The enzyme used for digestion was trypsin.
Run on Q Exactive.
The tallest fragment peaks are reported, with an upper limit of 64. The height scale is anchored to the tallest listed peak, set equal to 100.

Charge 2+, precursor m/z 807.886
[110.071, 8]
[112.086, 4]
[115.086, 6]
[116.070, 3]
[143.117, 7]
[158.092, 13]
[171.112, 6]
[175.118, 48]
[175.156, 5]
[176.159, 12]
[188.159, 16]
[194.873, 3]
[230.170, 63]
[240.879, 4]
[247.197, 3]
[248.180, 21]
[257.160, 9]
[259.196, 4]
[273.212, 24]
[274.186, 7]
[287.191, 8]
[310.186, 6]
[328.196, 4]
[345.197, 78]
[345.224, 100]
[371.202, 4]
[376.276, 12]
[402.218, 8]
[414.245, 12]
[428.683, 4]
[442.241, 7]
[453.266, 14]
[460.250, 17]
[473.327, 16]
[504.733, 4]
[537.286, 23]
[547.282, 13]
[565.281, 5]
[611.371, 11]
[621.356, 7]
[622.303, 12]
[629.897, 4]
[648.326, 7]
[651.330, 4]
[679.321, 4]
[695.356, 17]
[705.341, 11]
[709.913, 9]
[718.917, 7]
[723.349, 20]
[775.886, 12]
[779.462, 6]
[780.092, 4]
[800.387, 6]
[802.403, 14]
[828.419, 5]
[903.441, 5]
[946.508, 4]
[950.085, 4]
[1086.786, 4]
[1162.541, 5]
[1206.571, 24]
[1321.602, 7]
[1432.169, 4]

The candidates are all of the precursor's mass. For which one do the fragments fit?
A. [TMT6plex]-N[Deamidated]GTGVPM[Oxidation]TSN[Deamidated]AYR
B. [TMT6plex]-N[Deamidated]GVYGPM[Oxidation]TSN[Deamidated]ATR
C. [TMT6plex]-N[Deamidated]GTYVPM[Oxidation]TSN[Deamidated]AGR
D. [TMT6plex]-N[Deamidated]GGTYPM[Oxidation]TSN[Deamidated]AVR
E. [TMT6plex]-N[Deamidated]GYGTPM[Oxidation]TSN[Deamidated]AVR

E, i.e. [TMT6plex]-N[Deamidated]GYGTPM[Oxidation]TSN[Deamidated]AVR.

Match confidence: 0.95
Ions assigned: imm. R-NH3 112.086; internal AV-CO 143.117; y1-NH3 158.092; internal AV 171.112; y1 175.118; whole tag 230.170; y2-NH3 257.160; y2 274.186; y3-NH3 328.196; b1 345.197; y3 345.224; b2 402.218; y4-H2O 442.241; y4 460.250; a3 537.286; y5 547.282; b3 565.281; b4 622.303; y6 648.326; a5 695.356; b5-H2O 705.341; b5 723.349; parent-CH4SO²⁺ 775.886; y8-CH4SO 828.419; b7-CH4SO 903.441; y12-CH4SO 1206.571